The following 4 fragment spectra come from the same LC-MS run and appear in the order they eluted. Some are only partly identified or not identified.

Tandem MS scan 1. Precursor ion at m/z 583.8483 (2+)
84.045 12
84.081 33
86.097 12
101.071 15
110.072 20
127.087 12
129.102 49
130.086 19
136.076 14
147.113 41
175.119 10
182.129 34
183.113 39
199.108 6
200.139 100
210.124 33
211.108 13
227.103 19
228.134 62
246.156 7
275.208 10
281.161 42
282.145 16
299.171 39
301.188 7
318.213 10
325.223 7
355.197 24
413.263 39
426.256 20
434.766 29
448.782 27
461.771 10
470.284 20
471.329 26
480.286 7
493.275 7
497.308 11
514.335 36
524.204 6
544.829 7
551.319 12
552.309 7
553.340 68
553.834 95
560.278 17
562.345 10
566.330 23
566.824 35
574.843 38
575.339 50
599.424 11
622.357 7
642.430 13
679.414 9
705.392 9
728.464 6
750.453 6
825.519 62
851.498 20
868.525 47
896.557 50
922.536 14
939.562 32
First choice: QVAPEKPVK[+43.0058]K 80%; alternatively QVAPEK[+43.0058]PVKK 5%
Positional isomers that this scan does not fully resolve.
Species: Homo sapiens
Marked peaks for the leading candidate:
84.045,immonium E-H2O
84.081,immonium K-NH3
101.071,a1
129.102,y1-H2O
130.086,y1-NH3
147.113,y1
199.108,internal PE-CO
200.139,a2
210.124,b2-H2O
211.108,b2-NH3
227.103,internal PE
228.134,b2
281.161,b3-H2O
282.145,b3-NH3
299.171,b3
301.188,y2-NH3
318.213,y2
325.223,internal KPV
355.197,internal PEK
426.256,y7-NH3^2+
434.766,y7^2+
461.771,y8-NH3^2+
470.284,y8^2+
497.308,y4-NH3
514.335,y4
551.319,internal PEKPV
574.843,precursor-H2O^2+
575.339,precursor-NH3^2+
642.430,y5
851.498,y7-NH3
868.525,y7
922.536,y8-NH3
939.562,y8

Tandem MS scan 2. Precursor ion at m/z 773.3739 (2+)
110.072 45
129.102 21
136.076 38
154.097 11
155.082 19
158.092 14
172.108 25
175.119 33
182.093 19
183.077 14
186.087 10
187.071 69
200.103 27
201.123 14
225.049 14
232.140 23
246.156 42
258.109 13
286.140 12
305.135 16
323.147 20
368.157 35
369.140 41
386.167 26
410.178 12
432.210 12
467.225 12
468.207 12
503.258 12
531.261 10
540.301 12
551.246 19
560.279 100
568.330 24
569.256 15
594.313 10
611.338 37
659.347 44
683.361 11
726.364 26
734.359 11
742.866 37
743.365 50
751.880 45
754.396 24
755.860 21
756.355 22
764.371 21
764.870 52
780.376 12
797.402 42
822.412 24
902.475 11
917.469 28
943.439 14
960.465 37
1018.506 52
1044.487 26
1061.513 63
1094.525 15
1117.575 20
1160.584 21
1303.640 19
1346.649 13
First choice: QAGEVTYADAHK[+43.0058]GR 90%
Theoretical neutral mass: 1544.7332 Da | Species: Homo sapiens
Marked peaks:
110.072,immonium H
136.076,immonium Y
158.092,y1-NH3
172.108,a2
175.119,y1
182.093,b2-H2O
183.077,b2-NH3
187.071,internal GE
200.103,b2
201.123,internal VT
232.140,y2
258.109,internal AGE
286.140,internal GEV
368.157,b4-H2O
369.140,b4-NH3
386.167,b4
467.225,b5-H2O
468.207,b5-NH3
531.261,y9^2+
540.301,y4
569.256,b6-NH3
594.313,y5-NH3
611.338,y5
726.364,y6
764.371,precursor-H2O^2+
780.376,y7-NH3
797.402,y7
943.439,y8-NH3
960.465,y8
1044.487,y9-NH3
1061.513,y9
1160.584,y10
1346.649,y12

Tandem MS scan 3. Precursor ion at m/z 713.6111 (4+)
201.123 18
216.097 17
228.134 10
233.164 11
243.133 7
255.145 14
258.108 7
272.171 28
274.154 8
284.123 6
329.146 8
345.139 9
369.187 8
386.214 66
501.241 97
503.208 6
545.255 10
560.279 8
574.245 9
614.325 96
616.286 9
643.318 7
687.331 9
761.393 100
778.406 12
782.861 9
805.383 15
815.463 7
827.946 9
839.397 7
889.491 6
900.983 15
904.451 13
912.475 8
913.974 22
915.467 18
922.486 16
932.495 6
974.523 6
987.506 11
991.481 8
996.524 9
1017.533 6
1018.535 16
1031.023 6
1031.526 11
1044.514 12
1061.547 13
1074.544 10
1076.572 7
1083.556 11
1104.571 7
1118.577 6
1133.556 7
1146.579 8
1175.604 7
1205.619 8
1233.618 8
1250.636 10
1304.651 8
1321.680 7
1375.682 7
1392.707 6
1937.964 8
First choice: LSSQEAASSFGDDRLLIEK[+43.0058]FIDNPR 90%
Theoretical neutral mass: 2850.4148 Da | Species: Homo sapiens
Marked peaks:
201.123,b2
216.097,internal SQ
243.133,internal IE
255.145,y2-NH3
258.108,internal QE
272.171,y2
329.146,internal QEA
345.139,internal SQE
369.187,y3-NH3
386.214,y3
501.241,y4
545.255,b5
614.325,y5
616.286,b6
687.331,b7
761.393,y6
782.861,b15^2+
827.946,y13-NH3^2+
913.974,y15-NH3^2+
915.467,y7-NH3
922.486,y15^2+
932.495,y7
987.506,y16-NH3^2+
1031.023,y17-NH3^2+
1031.526,y17-NH3^2+ iso1
1044.514,y8-NH3
1074.544,y18-NH3^2+
1118.577,y19^2+
1233.618,b22^2+

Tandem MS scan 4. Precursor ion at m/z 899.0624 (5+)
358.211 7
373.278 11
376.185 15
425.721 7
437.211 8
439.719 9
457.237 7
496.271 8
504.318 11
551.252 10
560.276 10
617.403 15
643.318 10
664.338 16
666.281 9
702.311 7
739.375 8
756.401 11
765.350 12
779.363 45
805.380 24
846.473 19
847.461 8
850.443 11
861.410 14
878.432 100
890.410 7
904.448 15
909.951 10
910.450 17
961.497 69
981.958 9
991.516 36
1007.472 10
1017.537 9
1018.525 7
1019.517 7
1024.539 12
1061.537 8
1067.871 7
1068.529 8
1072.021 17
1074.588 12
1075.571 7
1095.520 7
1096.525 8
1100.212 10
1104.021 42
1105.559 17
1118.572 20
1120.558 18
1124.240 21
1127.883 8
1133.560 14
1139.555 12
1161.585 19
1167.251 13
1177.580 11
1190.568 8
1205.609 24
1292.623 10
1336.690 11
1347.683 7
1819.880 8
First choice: no confident match

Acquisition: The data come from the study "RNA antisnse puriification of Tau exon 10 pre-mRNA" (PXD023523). Organism: Homo sapiens. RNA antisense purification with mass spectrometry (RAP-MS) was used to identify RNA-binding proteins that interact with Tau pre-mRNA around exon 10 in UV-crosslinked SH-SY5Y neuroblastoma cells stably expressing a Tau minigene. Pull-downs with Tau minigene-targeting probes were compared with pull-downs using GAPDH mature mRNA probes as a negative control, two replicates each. Sample details: strain: SH-SY5Y; material: cells; genotype: stably expressing Tau minigene; treatment: GAPDH mRNA probe pull-down (control); extract: RNA antisense purification after UV crosslinking. Proteins were proteolysed with trypsin. Instrument: Q Exactive HF; fragmentation: HCD.